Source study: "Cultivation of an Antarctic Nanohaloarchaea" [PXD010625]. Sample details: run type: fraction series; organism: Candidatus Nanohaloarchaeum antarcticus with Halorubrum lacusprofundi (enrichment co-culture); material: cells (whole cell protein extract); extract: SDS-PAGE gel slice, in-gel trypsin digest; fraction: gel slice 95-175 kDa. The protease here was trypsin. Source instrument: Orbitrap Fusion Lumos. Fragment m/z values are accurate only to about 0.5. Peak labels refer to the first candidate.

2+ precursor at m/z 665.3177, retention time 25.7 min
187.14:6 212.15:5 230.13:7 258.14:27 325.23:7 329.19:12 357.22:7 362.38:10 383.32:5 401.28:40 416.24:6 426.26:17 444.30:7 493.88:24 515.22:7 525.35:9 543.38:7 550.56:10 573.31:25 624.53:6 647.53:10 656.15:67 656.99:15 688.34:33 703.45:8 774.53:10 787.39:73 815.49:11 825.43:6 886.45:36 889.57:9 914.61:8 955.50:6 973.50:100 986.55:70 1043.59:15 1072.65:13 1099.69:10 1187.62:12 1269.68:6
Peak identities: 230.13 (a3), 258.14 (b3), 329.19 (a4), 357.22 (b4), 383.32 (y3-H2O), 401.28 (y3), 416.24 (a5), 426.26 (b5-H2O), 444.30 (b5), 525.35 (b6-H2O), 543.38 (b6), 573.31 (y5), 624.53 (b7-H2O), 656.15 (precursor-H2O 2+), 688.34 (y6), 787.39 (y7), 886.45 (y8), 955.50 (y9-H2O), 973.50 (y9), 1072.65 (y10), 1187.62 (y11)
Possible sequences:
* AADVSVVDGDPER	99%
Molecular formula: C54H88N16O23
Precursor error: +0.0 ppm
Intensity explained: 68%
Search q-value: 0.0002